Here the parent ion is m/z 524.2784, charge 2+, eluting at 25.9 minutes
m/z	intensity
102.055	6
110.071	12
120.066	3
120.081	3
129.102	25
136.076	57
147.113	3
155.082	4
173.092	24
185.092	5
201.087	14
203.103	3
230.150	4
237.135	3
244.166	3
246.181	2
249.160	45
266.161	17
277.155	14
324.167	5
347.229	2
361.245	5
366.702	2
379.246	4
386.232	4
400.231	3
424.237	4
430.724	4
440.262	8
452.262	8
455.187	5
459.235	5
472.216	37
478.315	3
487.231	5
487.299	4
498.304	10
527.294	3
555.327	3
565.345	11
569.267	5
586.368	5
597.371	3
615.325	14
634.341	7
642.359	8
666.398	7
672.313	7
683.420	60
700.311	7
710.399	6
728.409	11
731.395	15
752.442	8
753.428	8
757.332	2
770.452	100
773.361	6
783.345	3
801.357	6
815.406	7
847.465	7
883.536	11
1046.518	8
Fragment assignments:
y1-H2O+	102.06
imm H	110.07
y1+	120.07
imm Y	136.08
a2+	173.09
b2+	201.09
internal-SVH	324.17
y3+	361.25
internal-HKI	379.25
y7++	424.24
internal-SVHK	452.26
internal-VHKI	478.32
internal-YSVH	487.23
y4+	498.30
y5+	597.37
y6-H2O+	666.40
b7+	815.41
y7+	847.47
Top hit: AEYSVHKIT
Reliability: 0.99
Chemical formula: C47H74N12O15; Precursor error: +2.5 ppm; From protein: Laminin subunit gamma-2 (LAMC2, Q13753); Protein positions: 200-208; Order taken from the database: A1-E2, Y3-S4
Looks chimeric with: YLSPVRSPK (2+), giving y1+ 147.11, y2+ 244.17, b2+ 277.16, y4+ 487.30, y5+ 586.37, y6+ 683.42, y7+ 770.45, y8+ 883.54

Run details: The material is from Homo sapiens. The samples were not digested with a protease. Recorded on Orbitrap Fusion.